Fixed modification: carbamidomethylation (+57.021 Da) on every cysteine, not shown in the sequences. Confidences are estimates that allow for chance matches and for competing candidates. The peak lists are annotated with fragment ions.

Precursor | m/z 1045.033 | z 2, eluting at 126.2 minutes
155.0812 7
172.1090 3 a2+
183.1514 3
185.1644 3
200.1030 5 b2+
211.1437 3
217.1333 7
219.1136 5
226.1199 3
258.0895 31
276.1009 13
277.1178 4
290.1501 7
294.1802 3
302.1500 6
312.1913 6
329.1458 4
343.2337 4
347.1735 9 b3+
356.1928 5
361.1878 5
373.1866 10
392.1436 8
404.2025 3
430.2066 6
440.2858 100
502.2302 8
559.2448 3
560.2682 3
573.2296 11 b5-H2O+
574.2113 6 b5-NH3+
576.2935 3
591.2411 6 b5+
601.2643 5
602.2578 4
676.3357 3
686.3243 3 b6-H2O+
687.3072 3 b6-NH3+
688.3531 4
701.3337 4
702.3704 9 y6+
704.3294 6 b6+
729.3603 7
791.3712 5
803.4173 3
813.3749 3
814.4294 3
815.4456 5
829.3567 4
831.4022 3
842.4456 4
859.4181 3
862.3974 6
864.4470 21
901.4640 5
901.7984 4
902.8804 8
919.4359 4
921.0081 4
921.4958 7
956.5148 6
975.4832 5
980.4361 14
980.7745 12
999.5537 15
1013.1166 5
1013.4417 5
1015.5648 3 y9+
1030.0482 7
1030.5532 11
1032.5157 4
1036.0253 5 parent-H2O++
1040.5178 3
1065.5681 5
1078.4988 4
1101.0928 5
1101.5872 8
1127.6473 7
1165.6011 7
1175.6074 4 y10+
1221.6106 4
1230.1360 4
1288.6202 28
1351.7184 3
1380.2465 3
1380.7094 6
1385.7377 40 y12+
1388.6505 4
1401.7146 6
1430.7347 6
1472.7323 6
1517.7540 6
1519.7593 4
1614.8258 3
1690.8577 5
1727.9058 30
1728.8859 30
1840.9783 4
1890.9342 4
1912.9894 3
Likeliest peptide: QAFEDIPLCSILGQIQEK (confidence 75%)

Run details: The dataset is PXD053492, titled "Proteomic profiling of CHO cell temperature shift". Sampled organism(s): Cricetulus griseus. The sample: strain: CHO-K1 (monoclonal antibody producing); material: cells; medium: SFM-II; treatment: temperature shift to 31 °C. The digesting enzyme was trypsin. The instrument in this experiment was Orbitrap Eclipse; ions were fragmented by HCD.